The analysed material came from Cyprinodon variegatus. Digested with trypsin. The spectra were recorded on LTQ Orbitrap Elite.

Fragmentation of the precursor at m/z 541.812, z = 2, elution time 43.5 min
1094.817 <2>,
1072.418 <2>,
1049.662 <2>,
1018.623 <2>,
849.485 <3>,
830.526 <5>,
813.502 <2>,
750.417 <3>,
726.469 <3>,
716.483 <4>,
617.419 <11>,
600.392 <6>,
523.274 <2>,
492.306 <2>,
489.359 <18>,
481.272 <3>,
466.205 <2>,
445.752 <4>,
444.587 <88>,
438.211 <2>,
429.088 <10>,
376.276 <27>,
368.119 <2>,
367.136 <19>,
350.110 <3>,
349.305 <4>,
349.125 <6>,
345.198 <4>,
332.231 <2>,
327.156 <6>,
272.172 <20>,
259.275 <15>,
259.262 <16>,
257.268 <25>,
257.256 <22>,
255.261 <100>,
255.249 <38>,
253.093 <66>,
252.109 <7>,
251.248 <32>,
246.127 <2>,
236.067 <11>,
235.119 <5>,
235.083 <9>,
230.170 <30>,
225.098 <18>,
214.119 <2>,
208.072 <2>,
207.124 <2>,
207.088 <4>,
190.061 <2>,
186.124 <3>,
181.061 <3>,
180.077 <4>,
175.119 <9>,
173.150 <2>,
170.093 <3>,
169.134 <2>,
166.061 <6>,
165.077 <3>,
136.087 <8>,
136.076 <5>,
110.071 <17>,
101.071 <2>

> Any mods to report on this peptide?
Yep: a TMT 6/10/11-plex tag on K7.

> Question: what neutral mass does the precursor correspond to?
It comes to 1081.609 Da, via (m/z − 1.00728) × 2.

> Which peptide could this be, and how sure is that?
DHNVQIK(tmt)
Match confidence: 99%

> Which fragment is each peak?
{"101.071": "imm(Q)", "110.071": "imm(H)", "225.098": "a2", "230.170": "tag ion", "235.083": "b2-H2O", "253.093": "b2", "349.125": "b3-H2O", "350.110": "b3-NH3", "367.136": "b3", "376.276": "y1", "438.211": "a4", "466.205": "b4", "489.359": "y2", "600.392": "y3-NH3", "617.419": "y3", "716.483": "y4", "813.502": "y5-NH3", "830.526": "y5"}